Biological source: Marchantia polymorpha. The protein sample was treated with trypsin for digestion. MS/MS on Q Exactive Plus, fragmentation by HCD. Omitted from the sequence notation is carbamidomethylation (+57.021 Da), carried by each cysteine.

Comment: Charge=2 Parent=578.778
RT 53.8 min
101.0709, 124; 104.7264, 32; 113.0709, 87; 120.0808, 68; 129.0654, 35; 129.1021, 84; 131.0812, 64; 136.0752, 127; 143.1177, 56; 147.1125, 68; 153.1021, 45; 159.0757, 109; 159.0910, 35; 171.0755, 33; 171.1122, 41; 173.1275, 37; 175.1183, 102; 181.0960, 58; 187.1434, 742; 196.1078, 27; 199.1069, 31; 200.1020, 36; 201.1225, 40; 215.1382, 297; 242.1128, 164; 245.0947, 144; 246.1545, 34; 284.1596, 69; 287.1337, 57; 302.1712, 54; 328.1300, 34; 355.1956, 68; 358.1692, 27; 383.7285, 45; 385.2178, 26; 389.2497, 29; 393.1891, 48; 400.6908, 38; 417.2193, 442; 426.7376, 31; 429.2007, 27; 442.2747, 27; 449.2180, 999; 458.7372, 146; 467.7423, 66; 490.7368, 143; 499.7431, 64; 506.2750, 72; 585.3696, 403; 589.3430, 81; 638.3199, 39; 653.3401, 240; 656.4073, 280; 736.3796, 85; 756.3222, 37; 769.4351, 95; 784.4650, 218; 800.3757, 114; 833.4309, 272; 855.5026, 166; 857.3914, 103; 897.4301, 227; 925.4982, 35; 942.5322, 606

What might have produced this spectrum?
ASTPM(ox)FLM(ox)AR
Confidence in the match: 99%

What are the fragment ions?
mz,ion
120.0808,immonium F
131.0812,a2+
159.0757,b2+
175.1183,y1+
242.1128,b3-H2O+
246.1545,y2+
393.1891,y3+
400.6908,y6++
417.2193,y7-CH4SO++
442.2747,y4-CH4SO+
449.2180,y7++
467.7423,y8-CH4SO++
490.7368,y8-H2O++
499.7431,y8++
506.2750,y4+
589.3430,y5-CH4SO+
653.3401,y5+
736.3796,y6-CH4SO+
800.3757,y6+
833.4309,y7-CH4SO+
897.4301,y7+
Likely also present: TLSAQAPVLTR (2+, m/z 578.84): b2+ 215.1382, b3+ 302.1712, y3+ 389.2497, y5+ 585.3696, y6+ 656.4073, y7+ 784.4650, y8+ 855.5026, y9+ 942.5322